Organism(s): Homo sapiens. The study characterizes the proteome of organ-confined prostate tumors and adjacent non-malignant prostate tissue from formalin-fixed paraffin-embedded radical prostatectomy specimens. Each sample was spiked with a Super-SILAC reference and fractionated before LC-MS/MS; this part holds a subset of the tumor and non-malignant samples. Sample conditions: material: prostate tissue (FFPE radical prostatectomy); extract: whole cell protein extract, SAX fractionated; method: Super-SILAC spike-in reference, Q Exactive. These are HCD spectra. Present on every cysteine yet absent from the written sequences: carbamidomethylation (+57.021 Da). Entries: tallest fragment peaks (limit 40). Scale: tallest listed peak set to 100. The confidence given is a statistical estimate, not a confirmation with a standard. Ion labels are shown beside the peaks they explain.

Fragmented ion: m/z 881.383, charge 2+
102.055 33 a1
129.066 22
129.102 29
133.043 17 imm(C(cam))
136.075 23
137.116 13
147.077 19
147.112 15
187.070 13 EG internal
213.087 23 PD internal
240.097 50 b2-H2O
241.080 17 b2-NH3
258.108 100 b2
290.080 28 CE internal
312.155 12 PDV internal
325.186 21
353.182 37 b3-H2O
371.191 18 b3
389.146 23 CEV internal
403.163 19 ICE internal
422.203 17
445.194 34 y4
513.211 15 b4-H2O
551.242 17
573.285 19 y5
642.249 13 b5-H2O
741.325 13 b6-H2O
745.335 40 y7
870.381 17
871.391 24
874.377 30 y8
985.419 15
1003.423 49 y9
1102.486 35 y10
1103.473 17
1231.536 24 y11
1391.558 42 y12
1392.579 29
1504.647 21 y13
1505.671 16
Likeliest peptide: EQICEVEEGDKPDVD (confidence 0.99)
Modifications: only the fixed ones
Chemical formula: C71H112N18O32S
Cleavages seen: 9 of 14
Species: Homo sapiens
Neutral mass: 1760.751 Da
Order not fixed by the main ion series: E1-Q2, G9-D10, P12-D15